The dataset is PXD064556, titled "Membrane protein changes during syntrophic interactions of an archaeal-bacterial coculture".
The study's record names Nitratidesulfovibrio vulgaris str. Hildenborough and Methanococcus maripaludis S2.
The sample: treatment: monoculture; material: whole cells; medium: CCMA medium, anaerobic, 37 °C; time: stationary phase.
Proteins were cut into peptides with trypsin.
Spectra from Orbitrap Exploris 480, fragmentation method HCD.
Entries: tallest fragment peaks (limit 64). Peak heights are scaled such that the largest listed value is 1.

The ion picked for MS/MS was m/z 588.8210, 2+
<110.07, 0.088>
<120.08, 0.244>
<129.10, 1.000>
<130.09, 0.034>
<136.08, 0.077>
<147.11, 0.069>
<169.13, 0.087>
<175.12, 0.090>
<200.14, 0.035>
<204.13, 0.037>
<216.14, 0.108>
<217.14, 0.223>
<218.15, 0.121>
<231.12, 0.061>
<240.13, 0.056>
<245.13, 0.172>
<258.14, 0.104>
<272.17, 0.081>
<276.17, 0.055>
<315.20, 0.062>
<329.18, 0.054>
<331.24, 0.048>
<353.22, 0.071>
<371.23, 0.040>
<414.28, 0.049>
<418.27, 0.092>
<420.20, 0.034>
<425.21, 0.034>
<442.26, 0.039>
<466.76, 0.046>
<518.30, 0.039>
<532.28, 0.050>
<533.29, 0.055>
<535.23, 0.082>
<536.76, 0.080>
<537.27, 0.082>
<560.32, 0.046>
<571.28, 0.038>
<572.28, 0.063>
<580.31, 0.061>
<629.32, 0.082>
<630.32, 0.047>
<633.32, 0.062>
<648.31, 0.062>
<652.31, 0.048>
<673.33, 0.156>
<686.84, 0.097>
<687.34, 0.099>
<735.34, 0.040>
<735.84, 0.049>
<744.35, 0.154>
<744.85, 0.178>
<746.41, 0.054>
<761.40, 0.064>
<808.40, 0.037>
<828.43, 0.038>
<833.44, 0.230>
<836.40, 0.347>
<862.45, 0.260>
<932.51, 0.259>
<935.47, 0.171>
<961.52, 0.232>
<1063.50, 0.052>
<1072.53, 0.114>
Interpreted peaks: {"147.11": "y1 +K", "204.13": "y2 +G", "518.30": "y5 +AKD", "633.32": "y6 +D", "746.41": "y7 +L", "833.44": "y8 +S", "932.51": "y9 +V", "466.76": "y9++", "532.28": "y10++ +M", "245.13": "b2 +IM", "129.10": "y1-H2O", "130.09": "y1-NH3", "217.14": "a2"}
Match: IMVSLDAKDGK (confidence 99%)
Modifications: none | Calculated mass: 1175.6220 Da | Precursor mass error: +4.6 ppm | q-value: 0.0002 | Organism: Methanococcus maripaludis | Precursor neutral mass: 1175.627 Da | Order not shown by the fragments: A7-D9
Likely interfering peptide: SKVTIDQVMR/2 at m/z 588.83, with y1 175.12, b2 216.14, b3 315.20, y4 533.29, y5 648.31, y6 761.40, y7 862.45, y8 961.52